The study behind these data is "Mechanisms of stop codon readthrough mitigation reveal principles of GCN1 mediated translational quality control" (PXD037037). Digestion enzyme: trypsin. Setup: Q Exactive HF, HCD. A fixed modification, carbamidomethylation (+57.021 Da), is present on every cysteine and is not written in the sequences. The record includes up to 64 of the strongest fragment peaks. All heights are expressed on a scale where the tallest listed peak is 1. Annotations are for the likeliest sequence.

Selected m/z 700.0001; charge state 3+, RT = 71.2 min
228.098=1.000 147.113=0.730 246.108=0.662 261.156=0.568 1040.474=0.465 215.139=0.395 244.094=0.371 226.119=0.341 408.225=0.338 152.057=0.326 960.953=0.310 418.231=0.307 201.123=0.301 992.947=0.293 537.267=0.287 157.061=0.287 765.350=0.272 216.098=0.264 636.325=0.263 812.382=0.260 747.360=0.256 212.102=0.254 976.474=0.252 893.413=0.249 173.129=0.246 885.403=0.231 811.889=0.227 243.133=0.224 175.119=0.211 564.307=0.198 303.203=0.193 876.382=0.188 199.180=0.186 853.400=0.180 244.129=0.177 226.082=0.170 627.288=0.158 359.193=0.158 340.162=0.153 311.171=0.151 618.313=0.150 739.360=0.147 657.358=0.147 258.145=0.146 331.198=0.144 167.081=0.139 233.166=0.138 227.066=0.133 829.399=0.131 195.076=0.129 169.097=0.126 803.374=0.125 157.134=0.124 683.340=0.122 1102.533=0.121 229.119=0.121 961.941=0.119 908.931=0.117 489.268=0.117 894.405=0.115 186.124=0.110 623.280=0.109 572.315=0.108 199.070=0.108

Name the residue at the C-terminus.
That is lysine (K).

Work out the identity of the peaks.
y1: 147.113
a2: 173.129
b2: 201.123
y2-NH3: 244.129
y2: 261.156
b3-H2O: 311.171
y3: 408.225
internal IVEF: 489.268
y4: 537.267
y13²⁺: 747.360
y14-NH3²⁺: 803.374
y14²⁺: 811.889
y15-CH4SO²⁺: 853.400
y15²⁺: 885.403
y17-CH4SO²⁺: 960.953
y17²⁺: 992.947

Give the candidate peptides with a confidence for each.
ISQM[Oxidation]EEEGRGDTIVEFNK
Assignment confidence: 0.99